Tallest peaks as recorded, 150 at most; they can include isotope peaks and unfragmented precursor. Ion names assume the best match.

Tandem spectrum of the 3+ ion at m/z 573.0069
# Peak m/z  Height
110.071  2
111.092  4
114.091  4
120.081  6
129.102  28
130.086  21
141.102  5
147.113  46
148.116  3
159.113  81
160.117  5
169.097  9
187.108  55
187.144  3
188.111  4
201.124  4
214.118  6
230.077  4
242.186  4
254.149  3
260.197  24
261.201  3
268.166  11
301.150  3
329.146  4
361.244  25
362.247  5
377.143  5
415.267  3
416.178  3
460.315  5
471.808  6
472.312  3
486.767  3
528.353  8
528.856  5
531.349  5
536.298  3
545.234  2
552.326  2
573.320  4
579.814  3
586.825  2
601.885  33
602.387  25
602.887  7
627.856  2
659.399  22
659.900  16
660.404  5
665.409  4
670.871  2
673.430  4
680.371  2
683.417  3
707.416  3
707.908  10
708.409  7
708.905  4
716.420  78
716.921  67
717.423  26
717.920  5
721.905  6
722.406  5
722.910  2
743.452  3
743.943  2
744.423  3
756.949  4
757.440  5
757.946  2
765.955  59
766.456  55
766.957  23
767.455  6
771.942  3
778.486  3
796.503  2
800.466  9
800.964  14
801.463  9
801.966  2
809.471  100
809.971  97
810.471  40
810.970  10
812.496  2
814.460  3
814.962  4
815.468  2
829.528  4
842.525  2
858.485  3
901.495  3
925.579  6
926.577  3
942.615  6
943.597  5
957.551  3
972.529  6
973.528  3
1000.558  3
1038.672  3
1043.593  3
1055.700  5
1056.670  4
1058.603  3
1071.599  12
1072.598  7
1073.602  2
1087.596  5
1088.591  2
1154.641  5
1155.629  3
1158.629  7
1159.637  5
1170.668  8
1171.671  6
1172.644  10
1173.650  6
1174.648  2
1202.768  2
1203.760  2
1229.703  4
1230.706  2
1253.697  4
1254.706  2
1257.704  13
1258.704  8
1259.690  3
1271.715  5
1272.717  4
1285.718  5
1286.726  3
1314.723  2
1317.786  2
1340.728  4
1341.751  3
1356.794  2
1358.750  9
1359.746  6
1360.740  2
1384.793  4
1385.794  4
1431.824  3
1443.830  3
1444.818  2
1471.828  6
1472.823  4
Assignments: y1 = 147.113, y2 = 260.197, y3 = 361.244, y4 = 460.315, y5 = 531.349, y7 = 673.430, y8 = 829.528, y8²⁺ = 415.267, y9 = 942.615, y9²⁺ = 471.808, y10 = 1055.700, y10²⁺ = 528.353, y11 = 1202.768, y11²⁺ = 601.885, y12 = 1317.786, y12²⁺ = 659.399, y13 = 1431.824, y13²⁺ = 716.420, y14²⁺ = 765.955, y15²⁺ = 809.471, b2 = 187.108, b12 = 1257.704, y1-H2O = 129.102, y1-NH3 = 130.086, y2-H2O = 242.186, y8-NH3 = 812.496, y9-NH3 = 925.579, y10-NH3 = 1038.672, y13-H2O²⁺ = 707.416, y13-NH3²⁺ = 707.908, y14-H2O²⁺ = 756.949, y14-NH3²⁺ = 757.440, y15-H2O²⁺ = 800.466, y15-NH3²⁺ = 800.964, b2-H2O = 169.097, b3-H2O = 268.166, a2 = 159.113, a12 = 1229.703, VT internal = 201.124, VN internal = 214.118, ND internal = 230.077, SVN internal = 301.150, VND internal = 329.146, NDF internal = 377.143, SVND internal = 416.178, imm F = 120.081, y1 13C = 148.116, a2 13C = 160.117, b2 13C = 188.111, y2 13C = 261.201, y3 13C = 362.247, y9²⁺ 13C = 472.312, y10²⁺ 13C = 528.856, y11²⁺ 13C = 602.387, y11²⁺ 13C2 = 602.887, y12²⁺ 13C = 659.900, y12²⁺ 13C2 = 660.404, y13-NH3²⁺ 13C = 708.409, y13-NH3²⁺ 13C2 = 708.905, y13²⁺ 13C = 716.921, y13²⁺ 13C2 = 717.423, y13²⁺ 13C3 = 717.920, y14-NH3²⁺ 13C = 757.946, y14²⁺ 13C = 766.456, y14²⁺ 13C2 = 766.957, y14²⁺ 13C3 = 767.455, y15-NH3²⁺ 13C = 801.463, y15-NH3²⁺ 13C2 = 801.966, y15²⁺ 13C = 809.971, y15²⁺ 13C2 = 810.471, y15²⁺ 13C3 = 810.970, y9-NH3 13C = 926.577, a12 13C = 1230.706, b12 13C = 1258.704
Interpretation: VSVNDFIIRAAAVTLK (confidence 99%)
Chemical formula: C78H133N21O22 | Precursor mass error: +3.2 ppm | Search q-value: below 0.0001 | Species: Mus musculus

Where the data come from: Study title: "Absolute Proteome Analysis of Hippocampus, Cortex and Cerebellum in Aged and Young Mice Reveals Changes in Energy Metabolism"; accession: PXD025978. The sample originates from Mus musculus. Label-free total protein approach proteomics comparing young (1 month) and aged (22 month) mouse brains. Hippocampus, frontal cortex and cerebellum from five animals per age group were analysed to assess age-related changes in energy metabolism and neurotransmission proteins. Conditions of this sample: strain: C57BL/10J; extract: SDS lysate, MED FASP LysC and trypsin digest. The protein sample was treated with trypsin for digestion. Instrument: Q Exactive HF (fragmentation by HCD).